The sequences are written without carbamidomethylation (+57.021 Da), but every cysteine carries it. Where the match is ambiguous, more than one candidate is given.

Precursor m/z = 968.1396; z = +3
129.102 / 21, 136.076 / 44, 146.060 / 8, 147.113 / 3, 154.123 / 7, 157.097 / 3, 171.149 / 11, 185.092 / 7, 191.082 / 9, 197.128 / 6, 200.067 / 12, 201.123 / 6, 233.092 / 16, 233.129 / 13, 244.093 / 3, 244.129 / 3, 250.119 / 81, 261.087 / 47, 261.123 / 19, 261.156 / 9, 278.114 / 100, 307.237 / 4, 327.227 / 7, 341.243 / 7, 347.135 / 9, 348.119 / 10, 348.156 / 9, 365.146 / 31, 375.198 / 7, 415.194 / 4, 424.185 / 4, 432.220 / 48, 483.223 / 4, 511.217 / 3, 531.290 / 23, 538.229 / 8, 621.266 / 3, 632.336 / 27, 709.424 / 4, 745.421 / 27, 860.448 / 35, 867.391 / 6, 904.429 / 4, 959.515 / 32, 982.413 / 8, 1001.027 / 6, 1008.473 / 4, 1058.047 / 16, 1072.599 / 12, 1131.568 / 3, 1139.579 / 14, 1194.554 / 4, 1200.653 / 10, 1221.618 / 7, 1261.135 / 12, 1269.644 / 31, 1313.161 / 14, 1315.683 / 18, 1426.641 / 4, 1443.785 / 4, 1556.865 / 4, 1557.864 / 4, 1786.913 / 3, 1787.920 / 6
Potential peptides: {"NYSPYYNTIDDLKDQIVDLTVGNNK": "99%"}
Calculated monoisotopic mass: 2901.4032 Da
Precursor error: -2.2 ppm
Intensity explained: 85%
Bonds covered: 20 of 24
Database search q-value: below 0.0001
Source protein: Keratin, type I cytoskeletal 9 (KRT9, P35527)
Species: Homo sapiens
Neutral mass: 2901.397 Da
Residues whose order the peaks leave open: N1-Y2, P4-Y5, T8-I9
Annotated peaks: y(1)+ +K at 147.113, y(2)+ +N at 261.156, y(3)+ +N at 375.198, y(4)+ +G at 432.220, y(5)+ +V at 531.290, y(6)+ +T at 632.336, y(7)+ +L at 745.421, y(8)+ +D at 860.448, y(9)+ +V at 959.515, y(10)+ +I at 1072.599, y(11)+ +Q at 1200.653, y(12)+ +D at 1315.683, y(13)+ +K at 1443.785, y(14)+ +L at 1556.865, y(16)+ +DD at 1786.913, y(18)++ +TI at 1001.027, y(19)++ +N at 1058.047, y(20)++ +Y at 1139.579, y(22)++ +PY at 1269.644, y(23)++ +S at 1313.161, b(2)+ +NY at 278.114, b(3)+ +S at 365.146, y(1)-H2O+ at 129.102, y(2)-NH3+ at 244.129, y(4)-NH3+ at 415.194, y(22)-NH3++ at 1261.135, b(2)-NH3+ at 261.087, b(3)-H2O+ at 347.135, b(3)-NH3+ at 348.119, a(2)+ at 250.119, int VG at 157.097, int SP at 185.092, int TV at 201.123, int PY-CO at 233.129, int DQ at 244.093, int PY at 261.123, int YSP at 348.156, int PYY at 424.185, int YSPY at 511.217, int PYYN at 538.229, imm. Y at 136.076, y(14)+ isotope at 1557.864, y(16)+ isotope at 1787.920

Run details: Taxonomy: Mus musculus. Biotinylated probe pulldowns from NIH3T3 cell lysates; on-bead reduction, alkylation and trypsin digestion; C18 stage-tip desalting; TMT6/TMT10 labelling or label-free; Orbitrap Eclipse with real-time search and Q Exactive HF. Experimental condition: strain: NIH3T3; material: cell lysate; extract: biotinylated 20(S)-hydroxycholesterol probe pulldown. For digestion, trypsin was used. Fragmentation was done with HCD.